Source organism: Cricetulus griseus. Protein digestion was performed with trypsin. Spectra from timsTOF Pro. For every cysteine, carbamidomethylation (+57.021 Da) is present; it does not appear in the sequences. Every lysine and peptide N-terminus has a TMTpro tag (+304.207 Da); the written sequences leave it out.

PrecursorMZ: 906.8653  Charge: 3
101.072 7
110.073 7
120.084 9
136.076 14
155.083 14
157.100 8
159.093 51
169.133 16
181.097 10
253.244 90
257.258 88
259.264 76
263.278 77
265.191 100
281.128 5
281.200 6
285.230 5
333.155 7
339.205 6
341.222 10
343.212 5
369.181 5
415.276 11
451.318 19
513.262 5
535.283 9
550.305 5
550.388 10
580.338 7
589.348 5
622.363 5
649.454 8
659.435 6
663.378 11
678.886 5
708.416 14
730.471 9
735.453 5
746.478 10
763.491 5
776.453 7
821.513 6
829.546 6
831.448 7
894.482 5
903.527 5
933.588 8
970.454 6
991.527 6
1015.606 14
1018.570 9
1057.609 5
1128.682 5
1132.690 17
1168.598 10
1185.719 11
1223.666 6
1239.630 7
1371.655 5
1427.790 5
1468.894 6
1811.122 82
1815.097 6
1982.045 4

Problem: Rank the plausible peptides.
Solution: LLQAVADLGWSQPTLIQEK
Certainty: 99%
Other contenders: none in contention

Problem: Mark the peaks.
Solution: 101.072 [immonium Q] | 159.093 [immonium W] | 451.318 [y1] | 622.363 [y8-NH3++] | 659.435 [b3] | 708.416 [y3] | 730.471 [b4] | 821.513 [y4] | 829.546 [b5] | 1015.606 [b7] | 1128.682 [b8] | 1132.690 [y7] | 1185.719 [b9]